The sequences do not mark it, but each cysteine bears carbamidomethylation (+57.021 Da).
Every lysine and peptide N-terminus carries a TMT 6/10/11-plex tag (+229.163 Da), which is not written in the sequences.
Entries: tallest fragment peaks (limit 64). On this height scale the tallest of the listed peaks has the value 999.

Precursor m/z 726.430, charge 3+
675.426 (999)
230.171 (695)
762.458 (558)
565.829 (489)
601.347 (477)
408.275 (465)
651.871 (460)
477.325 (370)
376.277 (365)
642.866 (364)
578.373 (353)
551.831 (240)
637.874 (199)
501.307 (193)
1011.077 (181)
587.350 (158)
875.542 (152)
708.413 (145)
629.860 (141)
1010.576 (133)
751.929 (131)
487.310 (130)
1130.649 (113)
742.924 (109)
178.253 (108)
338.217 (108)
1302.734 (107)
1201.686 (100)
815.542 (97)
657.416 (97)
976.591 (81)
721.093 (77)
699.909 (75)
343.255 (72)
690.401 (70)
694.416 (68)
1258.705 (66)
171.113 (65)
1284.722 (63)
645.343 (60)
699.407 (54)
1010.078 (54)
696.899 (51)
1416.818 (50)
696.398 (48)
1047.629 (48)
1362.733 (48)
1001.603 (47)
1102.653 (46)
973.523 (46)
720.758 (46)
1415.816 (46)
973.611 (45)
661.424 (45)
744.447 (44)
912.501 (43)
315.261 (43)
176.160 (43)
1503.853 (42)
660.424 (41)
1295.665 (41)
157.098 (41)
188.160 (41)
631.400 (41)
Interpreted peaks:
y4: 675.426
cleaved tag: 230.171
y5: 762.458
b6++: 565.829
b7++: 601.347
b3++: 408.275
b8++: 651.871
y2: 477.325
y1: 376.277
b8-H2O++: 642.866
y3: 578.373
b5++: 501.307
y6: 875.542
b9++: 708.413
b10++: 751.929
b6: 1130.649
b10-H2O++: 742.924
y4++: 338.217
b8: 1302.734
b7: 1201.686
b3: 815.542
y4-H2O: 657.416
y7: 976.591
p-NH3+++ isotope: 721.093
b9-H2O++ isotope: 699.909
b1: 343.255
b8-H2O: 1284.722
b9-H2O++: 699.407
b9 isotope: 1416.818
y8: 1047.629
y11: 1362.733
b5: 1001.603
a6: 1102.653
p-NH3+++: 720.758
b9: 1415.816
a5: 973.611
y5-H2O: 744.447
a1: 315.261
Top hit: LKDGEEATLSPTTK 99%
Modifications: only the fixed ones
Calculated mass: 2176.2559 Da
Share of listed intensity explained: 78%
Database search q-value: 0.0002
From protein: Carboxyl-terminal protease (Dhaf_4739, B8FYY2)
Protein positions: 364-377
Organism: Desulfitobacterium hafniense

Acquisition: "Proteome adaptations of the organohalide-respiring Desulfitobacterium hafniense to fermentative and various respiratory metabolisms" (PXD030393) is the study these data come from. Sample: Desulfitobacterium hafniense DCB-2. Experimental condition: strain: DCB-2; material: cells; extract: OFF-Gel peptide fraction; fraction: 02. Cleaved with trypsin. Peptides were fragmented with HCD and the spectra were recorded on Orbitrap Fusion Lumos.